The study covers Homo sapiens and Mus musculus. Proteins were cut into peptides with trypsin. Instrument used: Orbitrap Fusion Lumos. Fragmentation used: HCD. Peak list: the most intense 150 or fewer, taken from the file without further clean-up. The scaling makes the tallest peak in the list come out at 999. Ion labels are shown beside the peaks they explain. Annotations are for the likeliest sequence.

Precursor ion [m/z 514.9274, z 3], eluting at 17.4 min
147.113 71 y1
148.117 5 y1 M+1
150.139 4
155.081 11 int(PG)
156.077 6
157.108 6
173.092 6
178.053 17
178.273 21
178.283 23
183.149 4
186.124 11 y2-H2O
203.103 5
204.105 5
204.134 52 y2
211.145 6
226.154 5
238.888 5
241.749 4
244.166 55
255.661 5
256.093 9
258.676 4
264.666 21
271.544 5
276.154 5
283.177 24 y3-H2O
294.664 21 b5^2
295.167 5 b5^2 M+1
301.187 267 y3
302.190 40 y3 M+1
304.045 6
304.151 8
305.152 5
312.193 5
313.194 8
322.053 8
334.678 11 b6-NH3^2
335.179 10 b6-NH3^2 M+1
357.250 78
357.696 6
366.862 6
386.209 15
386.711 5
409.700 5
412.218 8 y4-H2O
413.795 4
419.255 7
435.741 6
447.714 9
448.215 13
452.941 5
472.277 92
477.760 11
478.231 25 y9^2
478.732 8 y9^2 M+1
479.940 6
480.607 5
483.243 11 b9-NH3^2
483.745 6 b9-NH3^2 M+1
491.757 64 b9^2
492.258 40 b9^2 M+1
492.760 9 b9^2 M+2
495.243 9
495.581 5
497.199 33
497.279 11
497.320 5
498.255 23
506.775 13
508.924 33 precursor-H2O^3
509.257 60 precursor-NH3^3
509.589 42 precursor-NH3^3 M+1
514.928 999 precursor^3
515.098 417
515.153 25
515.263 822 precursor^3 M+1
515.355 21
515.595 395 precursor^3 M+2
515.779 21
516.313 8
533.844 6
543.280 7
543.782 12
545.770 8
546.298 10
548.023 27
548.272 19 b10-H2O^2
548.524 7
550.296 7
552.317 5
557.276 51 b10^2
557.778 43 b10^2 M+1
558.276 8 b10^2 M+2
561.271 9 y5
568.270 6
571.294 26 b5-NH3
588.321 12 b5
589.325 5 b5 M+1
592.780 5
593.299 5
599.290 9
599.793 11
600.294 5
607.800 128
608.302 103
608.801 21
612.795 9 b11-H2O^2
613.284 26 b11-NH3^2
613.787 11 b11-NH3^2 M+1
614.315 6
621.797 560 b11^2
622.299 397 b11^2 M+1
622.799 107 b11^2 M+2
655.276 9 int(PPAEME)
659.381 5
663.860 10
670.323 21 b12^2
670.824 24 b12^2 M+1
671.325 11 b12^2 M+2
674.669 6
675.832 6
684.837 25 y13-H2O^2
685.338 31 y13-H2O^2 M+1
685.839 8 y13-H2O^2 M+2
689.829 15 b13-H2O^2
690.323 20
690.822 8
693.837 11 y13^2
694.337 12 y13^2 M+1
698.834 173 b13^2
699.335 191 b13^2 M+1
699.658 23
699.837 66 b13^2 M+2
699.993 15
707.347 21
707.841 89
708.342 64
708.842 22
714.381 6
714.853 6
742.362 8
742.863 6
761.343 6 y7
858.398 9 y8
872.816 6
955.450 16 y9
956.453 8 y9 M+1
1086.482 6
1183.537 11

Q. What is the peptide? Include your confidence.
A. RSSTRPPAEMEPGK (0.99)

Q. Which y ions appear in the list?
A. y1, y2, y3, y5, y7, y8, y9 and y13.

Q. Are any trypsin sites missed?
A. 1, namely after R1.

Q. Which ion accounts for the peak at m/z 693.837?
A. That's y13^2 at m/z 693.837, in other words the last 13 residues (SSTRPPAEMEPGK), charge 2+.

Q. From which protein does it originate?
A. Rab-like protein 6 (RABL6, Q3YEC7, Homo sapiens), residues 533 to 546.